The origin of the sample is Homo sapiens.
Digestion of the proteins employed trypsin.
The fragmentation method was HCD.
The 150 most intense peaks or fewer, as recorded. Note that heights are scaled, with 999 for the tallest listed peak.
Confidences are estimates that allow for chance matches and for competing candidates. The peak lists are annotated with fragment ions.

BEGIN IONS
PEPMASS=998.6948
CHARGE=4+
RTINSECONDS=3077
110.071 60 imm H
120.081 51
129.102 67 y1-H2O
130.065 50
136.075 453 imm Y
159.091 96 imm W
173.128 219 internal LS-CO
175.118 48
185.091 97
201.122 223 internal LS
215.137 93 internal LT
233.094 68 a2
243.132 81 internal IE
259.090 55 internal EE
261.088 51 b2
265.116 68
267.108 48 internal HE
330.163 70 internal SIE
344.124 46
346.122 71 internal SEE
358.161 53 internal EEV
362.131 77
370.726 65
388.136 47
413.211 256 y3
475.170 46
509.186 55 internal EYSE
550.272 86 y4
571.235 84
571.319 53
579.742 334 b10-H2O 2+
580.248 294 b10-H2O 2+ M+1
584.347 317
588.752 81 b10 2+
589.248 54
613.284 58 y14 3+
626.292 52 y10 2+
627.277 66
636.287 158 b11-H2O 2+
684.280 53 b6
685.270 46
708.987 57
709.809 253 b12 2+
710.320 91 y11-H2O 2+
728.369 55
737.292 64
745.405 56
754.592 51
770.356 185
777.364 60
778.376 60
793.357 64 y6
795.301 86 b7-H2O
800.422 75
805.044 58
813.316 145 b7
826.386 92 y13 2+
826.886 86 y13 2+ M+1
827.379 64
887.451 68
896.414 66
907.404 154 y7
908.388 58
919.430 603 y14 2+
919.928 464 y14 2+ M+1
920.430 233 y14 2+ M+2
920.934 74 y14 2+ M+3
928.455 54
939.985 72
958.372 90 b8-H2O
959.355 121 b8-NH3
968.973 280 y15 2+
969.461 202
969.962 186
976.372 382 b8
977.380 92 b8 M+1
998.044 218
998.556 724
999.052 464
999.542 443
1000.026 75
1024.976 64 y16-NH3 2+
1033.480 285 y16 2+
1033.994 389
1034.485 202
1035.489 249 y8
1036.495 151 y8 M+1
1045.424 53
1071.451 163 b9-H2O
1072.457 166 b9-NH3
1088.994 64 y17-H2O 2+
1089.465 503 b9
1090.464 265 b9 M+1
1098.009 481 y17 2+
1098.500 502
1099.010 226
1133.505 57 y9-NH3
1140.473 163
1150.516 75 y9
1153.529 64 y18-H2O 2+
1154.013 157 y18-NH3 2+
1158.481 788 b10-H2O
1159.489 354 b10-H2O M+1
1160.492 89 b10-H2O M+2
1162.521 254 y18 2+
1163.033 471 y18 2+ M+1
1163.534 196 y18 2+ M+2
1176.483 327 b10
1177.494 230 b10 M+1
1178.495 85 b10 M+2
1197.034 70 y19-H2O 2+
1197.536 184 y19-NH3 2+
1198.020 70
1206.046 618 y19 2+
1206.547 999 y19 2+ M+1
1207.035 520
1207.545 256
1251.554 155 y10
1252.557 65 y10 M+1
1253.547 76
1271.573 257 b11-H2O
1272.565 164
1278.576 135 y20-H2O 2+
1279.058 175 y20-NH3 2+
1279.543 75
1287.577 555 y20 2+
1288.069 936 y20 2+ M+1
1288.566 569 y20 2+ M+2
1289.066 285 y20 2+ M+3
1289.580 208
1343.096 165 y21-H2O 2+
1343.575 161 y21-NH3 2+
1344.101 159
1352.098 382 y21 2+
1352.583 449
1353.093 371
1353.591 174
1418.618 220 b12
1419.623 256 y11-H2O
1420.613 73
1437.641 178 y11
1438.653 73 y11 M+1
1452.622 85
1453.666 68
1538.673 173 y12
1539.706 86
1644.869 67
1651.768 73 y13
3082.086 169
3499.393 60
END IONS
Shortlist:
1) EMAQSHEYLSIEYSEEEVWLTWTDKNNEHHEK [confident]
Modifications: none | Bond coverage: 24 of 31 | Protein match: Inositol 1,4,5-trisphosphate-gated calcium channel ITPR3 (ITPR3, Q14573) | Residues: 675-706 | Taxon: Homo sapiens | Neutral mass: 3990.750 Da | Residues whose order the peaks leave open: E1-M2, A3-H6, N27-E28, H30-K32